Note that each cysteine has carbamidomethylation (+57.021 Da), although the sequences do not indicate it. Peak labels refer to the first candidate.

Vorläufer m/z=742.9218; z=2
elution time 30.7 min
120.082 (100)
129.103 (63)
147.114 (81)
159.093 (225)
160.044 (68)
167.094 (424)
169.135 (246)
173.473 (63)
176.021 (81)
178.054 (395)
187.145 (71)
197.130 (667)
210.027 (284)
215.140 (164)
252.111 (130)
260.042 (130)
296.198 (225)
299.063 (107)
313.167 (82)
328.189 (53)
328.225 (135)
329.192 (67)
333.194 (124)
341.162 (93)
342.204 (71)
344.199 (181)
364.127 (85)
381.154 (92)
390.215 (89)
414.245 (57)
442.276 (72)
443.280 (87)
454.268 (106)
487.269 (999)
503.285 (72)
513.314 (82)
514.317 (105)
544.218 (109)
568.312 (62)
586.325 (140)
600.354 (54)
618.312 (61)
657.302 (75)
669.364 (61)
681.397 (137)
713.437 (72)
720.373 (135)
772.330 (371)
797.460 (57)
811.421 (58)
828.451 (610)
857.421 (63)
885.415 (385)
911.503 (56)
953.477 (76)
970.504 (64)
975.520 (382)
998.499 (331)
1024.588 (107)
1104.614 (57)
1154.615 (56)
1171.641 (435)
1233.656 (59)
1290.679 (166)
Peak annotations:
197.13 → b2-H2O
828.45 → y7
1171.64 → y10
975.52 → y8
296.20 → b3-H2O
344.20 → internal PVF
215.14 → b2
586.33 → y10^2+
681.40 → internal PLDKNL
454.27 → internal PLDK
120.08 → immonium F
503.29 → y4
187.15 → a2
568.31 → internal PLDKN
669.36 → internal PVFPLD
618.31 → y5
811.42 → y7-NH3
1154.62 → y10-NH3
First choice: LTVPVFPLDKNLE (0.99)
PTMs: none
Elemental formula: C70H113N15O20
Theoretical neutral mass: 1483.8286 Da
Error: +0.3 ppm
Bonds covered: 6 of 12
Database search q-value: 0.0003
From protein: Large ribosomal subunit protein bL32 (l32, Q1PYH1)
Specificity: one end was not made by the enzyme

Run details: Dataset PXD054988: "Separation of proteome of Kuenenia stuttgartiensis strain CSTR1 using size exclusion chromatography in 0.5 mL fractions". The analysed material came from Candidatus Kuenenia stuttgartensis. Recorded for this sample: run type: fraction series; strain: CSTR1; material: cell extract; extract: size exclusion fraction F3 (0.5 mL); fraction: F3. The sample was digested using trypsin. Precursors were fragmented using HCD; instrument: Orbitrap Fusion.